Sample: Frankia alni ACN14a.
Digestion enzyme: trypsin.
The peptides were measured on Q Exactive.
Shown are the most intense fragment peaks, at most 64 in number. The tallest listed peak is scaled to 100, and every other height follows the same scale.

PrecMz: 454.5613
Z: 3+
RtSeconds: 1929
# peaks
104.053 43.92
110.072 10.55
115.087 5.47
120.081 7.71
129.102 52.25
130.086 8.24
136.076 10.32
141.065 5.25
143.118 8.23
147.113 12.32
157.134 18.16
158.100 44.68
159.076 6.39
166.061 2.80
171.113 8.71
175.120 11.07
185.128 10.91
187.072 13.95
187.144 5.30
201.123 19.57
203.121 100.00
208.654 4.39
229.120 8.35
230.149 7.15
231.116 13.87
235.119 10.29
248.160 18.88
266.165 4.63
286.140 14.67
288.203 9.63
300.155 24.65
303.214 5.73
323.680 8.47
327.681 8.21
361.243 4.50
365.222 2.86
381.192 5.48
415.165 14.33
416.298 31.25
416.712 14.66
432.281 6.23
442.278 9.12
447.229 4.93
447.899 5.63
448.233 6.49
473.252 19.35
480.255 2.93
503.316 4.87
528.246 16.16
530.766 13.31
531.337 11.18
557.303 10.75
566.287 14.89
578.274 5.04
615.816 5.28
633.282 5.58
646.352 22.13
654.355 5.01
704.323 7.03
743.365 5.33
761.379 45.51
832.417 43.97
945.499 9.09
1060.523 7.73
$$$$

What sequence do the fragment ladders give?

Precursor neutral mass is 1360.662 Da (m/z 454.5613, charge state 3+).

y ions in order from the C-terminus, measured from water plus a proton (19.018):
y1 147.113: +128.095 = K
y2 303.214: +156.101 = R
y3 416.298: +113.084 = L/I
y5 646.352: +230.054 = a mass that would fit D + D
y6 761.379: +115.027 = D
y7 832.417: +71.038 = A
y8 945.499: +113.082 = L/I
y9 1060.523: +115.024 = D
Last y -> MH+ (whole peptide): 301.15 = residues left unassigned

Reading, N- to C-terminus: (301.15 Da)DLAD(230.054 Da)LRK (unresolved stretches are given as masses). L is written for L/I.

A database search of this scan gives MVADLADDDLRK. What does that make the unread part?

301.15 = MVA (calculated 301.146)
230.054 = DD (calculated 230.054)
Whole peptide: calculated 1360.666 Da, measured 1360.662.

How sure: secure
Fragment annotation:
imm. M: 104.053
y1-H2O: 129.102
y1-NH3: 130.086
int. VA-CO: 143.118
y1: 147.113
int. LA-CO: 157.134
int. AD-CO: 159.076
int. VA: 171.113
int. LA: 185.128
int. AD: 187.072
int. DL-CO: 201.123
a2: 203.121
y3++: 208.654
int. DL: 229.120
b2: 231.116
y4++: 266.165
int. VAD: 286.140
int. ADL: 300.155
y2: 303.214
y5++: 323.680
y6++: 381.192
y3: 416.298
y7++: 416.712
y8++: 473.252
y9++: 530.766
y10++: 566.287
y11++: 615.816
y5: 646.352
y6-H2O: 743.365
y6: 761.379
y7: 832.417
y8: 945.499
y9: 1060.523